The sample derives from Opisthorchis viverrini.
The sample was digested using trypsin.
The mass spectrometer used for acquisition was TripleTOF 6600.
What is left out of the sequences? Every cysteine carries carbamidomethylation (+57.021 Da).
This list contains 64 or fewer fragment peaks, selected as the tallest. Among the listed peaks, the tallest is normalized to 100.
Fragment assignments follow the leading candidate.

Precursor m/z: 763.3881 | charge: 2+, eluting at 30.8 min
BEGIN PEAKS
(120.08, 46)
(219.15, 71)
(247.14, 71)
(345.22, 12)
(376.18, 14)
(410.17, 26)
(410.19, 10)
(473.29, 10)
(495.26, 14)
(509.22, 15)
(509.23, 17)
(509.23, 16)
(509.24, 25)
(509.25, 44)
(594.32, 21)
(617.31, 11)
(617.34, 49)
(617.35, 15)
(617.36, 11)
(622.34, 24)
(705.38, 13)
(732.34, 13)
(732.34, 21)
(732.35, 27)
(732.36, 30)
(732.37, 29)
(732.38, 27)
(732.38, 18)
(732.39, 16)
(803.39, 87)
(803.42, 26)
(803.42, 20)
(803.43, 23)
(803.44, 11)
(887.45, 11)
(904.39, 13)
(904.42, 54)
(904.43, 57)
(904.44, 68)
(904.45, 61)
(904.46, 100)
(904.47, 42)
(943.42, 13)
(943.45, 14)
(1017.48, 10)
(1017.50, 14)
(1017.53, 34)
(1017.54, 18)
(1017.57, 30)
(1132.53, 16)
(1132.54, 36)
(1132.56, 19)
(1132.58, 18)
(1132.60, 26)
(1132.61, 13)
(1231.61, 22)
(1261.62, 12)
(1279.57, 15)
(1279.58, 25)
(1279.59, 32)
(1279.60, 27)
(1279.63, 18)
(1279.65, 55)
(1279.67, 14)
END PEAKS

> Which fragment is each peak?
mz,ion
345.22,y3 +LGR
473.29,y4 +Q
617.34,y6 +GS
732.36,y7 +D
803.39,y8 +A
904.45,y9 +T
1017.54,y10 +I
1132.56,y11 +D
1279.63,y12 +F
247.14,b2 +VF
509.24,b4 +FD
622.34,b5 +I
1261.62,y12-H2O
219.15,a2
410.17,int FFD
120.08,immonium F

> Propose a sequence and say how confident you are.
1. VFFDITADGSQLGR [99%]

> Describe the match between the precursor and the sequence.
Theoretical m/z 763.3859; mass error +2.9 ppm.

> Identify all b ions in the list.
b2, b4 and b5.

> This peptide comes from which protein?
Peptidyl-prolyl cis-trans isomerase (X801_08288, A0A1S8WNE6), residues 5 to 18 (shared; other genes: 1).

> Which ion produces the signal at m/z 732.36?
m/z: 732.36 | Ion: y7 | Description: the last 7 residues (DGSQLGR), charge 1+